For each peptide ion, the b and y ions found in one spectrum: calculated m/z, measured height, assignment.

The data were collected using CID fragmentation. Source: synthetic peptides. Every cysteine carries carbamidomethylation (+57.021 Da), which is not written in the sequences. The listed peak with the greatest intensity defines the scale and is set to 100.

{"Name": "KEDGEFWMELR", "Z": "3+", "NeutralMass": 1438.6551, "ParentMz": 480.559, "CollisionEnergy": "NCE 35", "msms": [[175.119, 5, "y1"], [187.090, 4, "b3++"], [209.126, 1, "y3++"], [215.600, 1, "b4++"], [258.145, 2, "b2"], [274.647, 23, "y4++"], [280.122, 2, "b5++"], [288.203, 15, "y2"], [353.656, 4, "b6++"], [367.686, 47, "y5++"], [373.172, 3, "b3"], [417.246, 66, "y3"], [430.193, 3, "b4"], [441.221, 24, "y6++"], [446.695, 83, "b7++"], [512.216, 27, "b8++"], [534.253, 1, "y8++"], [548.286, 100, "y4"], [559.236, 28, "b5"], [576.737, 15, "b9++"], [591.766, 2, "y9++"], [633.279, 8, "b10++"], [656.287, 3, "y10++"], [706.304, 43, "b6"], [734.365, 21, "y5"], [892.384, 17, "b7"], [1023.424, 1, "b8"]]}

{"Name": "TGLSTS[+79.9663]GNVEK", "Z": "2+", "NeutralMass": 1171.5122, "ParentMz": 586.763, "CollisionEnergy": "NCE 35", "msms": [[272.160, 39, "b3"], [273.648, 7, "y5++"], [276.155, 15, "y2"], [357.147, 3, "y6++"], [359.193, 13, "b4"], [375.224, 12, "y3"], [407.671, 4, "y7++"], [451.187, 7, "y8++"], [460.240, 14, "b5"], [489.267, 15, "y4"], [507.729, 89, "y9++"], [536.240, 17, "y10++"], [546.288, 22, "y5"], [627.239, 2, "b6"], [684.260, 1, "b7"], [713.287, 22, "y6"], [798.303, 4, "b8"], [814.334, 28, "y7"], [897.371, 15, "b9"], [901.366, 100, "y8"], [1014.450, 9, "y9"], [1026.414, 8, "b10"], [1071.472, 1, "y10"]]}

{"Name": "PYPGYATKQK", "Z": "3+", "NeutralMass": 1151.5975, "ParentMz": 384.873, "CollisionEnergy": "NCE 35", "msms": [[261.123, 11, "b2"], [288.179, 1, "y5++"], [415.198, 1, "b4"], [446.748, 100, "y8++"], [504.314, 4, "y4"], [528.280, 5, "y9++"], [575.351, 2, "y5"], [578.261, 2, "b5"]]}

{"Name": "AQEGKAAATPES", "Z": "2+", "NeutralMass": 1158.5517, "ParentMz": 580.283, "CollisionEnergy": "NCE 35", "msms": [[200.103, 6, "b2"], [329.146, 4, "b3"], [332.145, 57, "y3"], [414.714, 2, "b9++"], [433.193, 30, "y4"], [463.241, 2, "b10++"], [504.230, 5, "y5"], [514.262, 5, "b5"], [527.762, 31, "b11++"], [544.765, 2, "y11++"], [646.304, 3, "y7"], [656.336, 12, "b7"], [727.373, 39, "b8"], [774.399, 1, "y8"], [828.421, 100, "b9"], [831.421, 9, "y9"], [960.463, 19, "y10"]]}

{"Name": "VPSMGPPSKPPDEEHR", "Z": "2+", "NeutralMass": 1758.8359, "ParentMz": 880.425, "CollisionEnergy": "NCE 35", "msms": [[312.178, 35, "y2"], [415.201, 2, "b4"], [441.220, 14, "y3"], [472.222, 6, "b5"], [504.249, 3, "y8++"], [569.275, 5, "b6"], [570.263, 93, "y4"], [596.291, 3, "y10++"], [644.818, 55, "y11++"], [666.328, 1, "b7"], [673.328, 30, "y12++"], [685.290, 35, "y5"], [724.840, 3, "b14++"], [738.849, 44, "y13++"], [753.360, 9, "b8"], [782.343, 100, "y6"], [830.891, 65, "y15++"], [978.508, 5, "b10"], [1007.490, 15, "y8"], [1094.522, 11, "y9"], [1190.587, 57, "b12"], [1191.575, 47, "y10"], [1288.628, 28, "y11"], [1319.630, 10, "b13"], [1345.650, 20, "y12"], [1448.673, 29, "b14"], [1476.690, 3, "y13"], [1563.722, 6, "y14"], [1585.732, 16, "b15"]]}

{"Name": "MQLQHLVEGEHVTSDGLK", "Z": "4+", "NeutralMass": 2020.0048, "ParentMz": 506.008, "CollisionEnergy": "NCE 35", "msms": [[260.197, 7, "y2"], [317.218, 5, "y3"], [319.658, 2, "b5++"], [360.200, 1, "y7++"], [373.190, 2, "b3"], [376.200, 3, "b6++"], [425.734, 2, "b7++"], [428.730, 1, "y8++"], [434.880, 6, "b11+++"], [461.909, 3, "y13+++"], [467.903, 6, "b12+++"], [490.255, 2, "b8++"], [493.251, 2, "y9++"], [519.277, 1, "y5"], [521.762, 6, "y10++"], [550.281, 4, "y15+++"], [568.939, 4, "b15+++"], [586.283, 10, "y11++"], [587.946, 100, "b16+++"], [620.325, 10, "y6"], [625.640, 31, "b17+++"], [630.662, 42, "y17+++"], [635.817, 18, "y12++"], [638.308, 3, "b5"], [651.817, 6, "b11++"], [692.359, 6, "y13++"], [719.393, 4, "y7"], [751.392, 1, "b6"], [760.889, 8, "y14++"], [881.460, 2, "y16++"]]}

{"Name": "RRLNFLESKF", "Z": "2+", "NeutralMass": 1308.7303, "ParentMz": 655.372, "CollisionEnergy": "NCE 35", "msms": [[294.181, 2, "y2"], [313.210, 2, "b2"], [381.213, 3, "y3"], [400.748, 3, "b6++"], [426.294, 1, "b3"], [442.729, 2, "y7++"], [465.269, 25, "b7++"], [499.271, 5, "y8++"], [508.785, 9, "b8++"], [510.256, 2, "y4"], [540.336, 3, "b4"], [572.833, 100, "b9++"], [577.322, 2, "y9++"], [623.340, 12, "y5"], [770.408, 1, "y6"], [800.489, 1, "b6"], [884.451, 2, "y7"], [929.532, 4, "b7"], [997.535, 1, "y8"], [1016.564, 1, "b8"], [1144.659, 1, "b9"]]}

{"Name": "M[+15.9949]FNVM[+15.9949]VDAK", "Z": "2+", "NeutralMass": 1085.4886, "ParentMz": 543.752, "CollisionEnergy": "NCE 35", "msms": [[218.150, 32, "y2"], [295.111, 31, "b2"], [333.177, 28, "y3"], [409.154, 19, "b3"], [432.245, 25, "y4"], [508.222, 27, "b4"], [579.281, 50, "y5"], [655.258, 14, "b5"], [678.349, 42, "y6"], [754.326, 13, "b6"], [792.392, 100, "y7"], [869.353, 36, "b7"], [939.460, 10, "y8"], [940.390, 12, "b8"]]}

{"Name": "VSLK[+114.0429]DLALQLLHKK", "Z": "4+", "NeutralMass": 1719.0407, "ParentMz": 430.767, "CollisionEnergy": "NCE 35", "msms": [[187.108, 7, "b2"], [263.179, 1, "y4++"], [271.668, 15, "b4++"], [293.864, 4, "y7+++"], [300.192, 3, "b3"], [317.543, 11, "y8+++"], [319.721, 2, "y5++"], [329.182, 7, "b5++"], [355.238, 14, "y9+++"], [383.750, 9, "y6++"], [385.724, 19, "b6++"], [393.580, 5, "y10+++"], [412.267, 13, "y3"], [421.243, 9, "b7++"], [440.292, 38, "y7++"], [474.293, 11, "y11+++"], [475.811, 100, "y8++"], [477.785, 2, "b8++"], [511.987, 61, "y12+++"], [525.351, 2, "y4"], [532.353, 16, "y9++"], [540.998, 47, "y13+++"], [542.330, 5, "b4"], [589.866, 26, "y10++"], [638.435, 3, "y5"], [654.898, 1, "b11++"], [657.357, 6, "b5"], [710.935, 2, "y11++"], [770.441, 3, "b6"]]}

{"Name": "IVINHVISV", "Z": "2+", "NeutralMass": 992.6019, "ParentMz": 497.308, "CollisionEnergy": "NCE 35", "msms": [[205.118, 49, "y2"], [213.160, 13, "b2"], [318.202, 3, "y3"], [326.244, 1, "b3"], [338.711, 2, "b6++"], [391.232, 2, "y7++"], [395.253, 5, "b7++"], [417.271, 2, "y4"], [438.769, 30, "b8++"], [440.287, 2, "b4"], [440.766, 2, "y8++"], [577.346, 3, "b5"], [668.373, 3, "y6"], [676.414, 12, "b6"], [781.457, 32, "y7"], [789.498, 100, "b7"], [876.530, 13, "b8"], [880.525, 1, "y8"]]}

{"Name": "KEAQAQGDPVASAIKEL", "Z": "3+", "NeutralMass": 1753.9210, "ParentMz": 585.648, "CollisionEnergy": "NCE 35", "msms": [[229.124, 10, "b4++"], [251.665, 1, "y4++"], [261.145, 4, "y2"], [287.184, 2, "y5++"], [328.672, 3, "b6++"], [329.182, 2, "b3"], [357.182, 6, "b7++"], [366.219, 4, "y7++"], [389.239, 9, "y3"], [414.696, 9, "b8++"], [415.753, 3, "y8++"], [457.241, 7, "b4"], [463.222, 14, "b9++"], [464.279, 19, "y9++"], [502.324, 22, "y4"], [512.757, 24, "b10++"], [521.793, 6, "y10++"], [528.278, 24, "b5"], [548.275, 32, "b11++"], [550.303, 12, "y11++"], [573.361, 27, "y5"], [591.791, 3, "b12++"], [614.333, 7, "y12++"], [627.310, 16, "b13++"], [649.851, 5, "y13++"], [656.336, 9, "b6"], [660.393, 24, "y6"], [683.852, 21, "b14++"], [713.358, 10, "b7"], [731.430, 22, "y7"], [747.899, 21, "b15++"], [749.399, 4, "y15++"], [812.420, 100, "b16++"], [813.920, 61, "y16++"], [828.385, 18, "b8"], [830.498, 2, "y8"], [925.437, 10, "b9"], [927.551, 6, "y9"], [1024.506, 5, "b10"], [1099.599, 1, "y11"]]}

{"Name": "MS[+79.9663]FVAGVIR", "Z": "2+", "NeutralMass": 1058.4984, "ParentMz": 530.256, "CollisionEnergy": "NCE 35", "msms": [[175.119, 8, "y1"], [288.203, 39, "y2"], [299.046, 14, "b2"], [381.237, 6, "y7++"], [387.271, 13, "y3"], [444.293, 71, "y4"], [446.115, 4, "b3"], [464.736, 2, "y8++"], [515.330, 100, "y5"], [545.183, 20, "b4"], [614.398, 35, "y6"], [616.220, 8, "b5"], [673.242, 3, "b6"], [761.467, 26, "y7"], [772.310, 3, "b7"], [885.394, 1, "b8"], [928.465, 8, "y8"]]}